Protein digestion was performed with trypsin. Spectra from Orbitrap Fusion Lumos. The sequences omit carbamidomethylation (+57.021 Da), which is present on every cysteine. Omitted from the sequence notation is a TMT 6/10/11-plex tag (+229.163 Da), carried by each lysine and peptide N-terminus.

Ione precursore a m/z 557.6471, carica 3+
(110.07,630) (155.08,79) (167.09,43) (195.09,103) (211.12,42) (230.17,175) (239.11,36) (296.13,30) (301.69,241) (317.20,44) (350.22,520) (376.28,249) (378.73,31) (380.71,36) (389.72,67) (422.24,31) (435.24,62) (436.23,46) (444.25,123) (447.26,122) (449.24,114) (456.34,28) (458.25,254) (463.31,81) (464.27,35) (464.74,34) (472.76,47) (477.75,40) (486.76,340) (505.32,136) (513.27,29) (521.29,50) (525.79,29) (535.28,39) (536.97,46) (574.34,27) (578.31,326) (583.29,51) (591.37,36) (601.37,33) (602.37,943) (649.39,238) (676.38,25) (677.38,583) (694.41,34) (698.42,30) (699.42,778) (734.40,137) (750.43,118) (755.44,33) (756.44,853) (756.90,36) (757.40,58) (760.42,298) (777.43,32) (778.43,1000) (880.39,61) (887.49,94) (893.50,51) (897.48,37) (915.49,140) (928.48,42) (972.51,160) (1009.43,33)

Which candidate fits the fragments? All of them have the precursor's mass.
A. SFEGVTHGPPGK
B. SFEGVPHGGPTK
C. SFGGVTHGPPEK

Chosen: C (SFGGVTHGPPEK).

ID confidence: 0.99
Matched peaks: b6 (778.43); y3 (602.37); y5 (756.44); y4 (699.42); immonium H (110.07); b5 (677.38); y4++ (350.22); b8++ (486.76); b4 (578.31); b6-H2O (760.42); b7++ (458.25); y1 (376.28); y3++ (301.69); a5 (649.39); intact tag (230.17); b8 (972.51); b7 (915.49); y2 (505.32); y6++ (447.26); a6 (750.43); b7-H2O++ (449.24); internal HG (195.09); a7 (887.49); internal GP (155.08); y6 (893.50); b3 (521.29); b1 (317.20); internal HG-CO (167.09); internal TH-CO (211.12); b8-H2O++ (477.75); b9++ (535.28); b7-H2O (897.48); internal TH (239.11); b2 (464.27); y5++ (378.73); internal THG (296.13)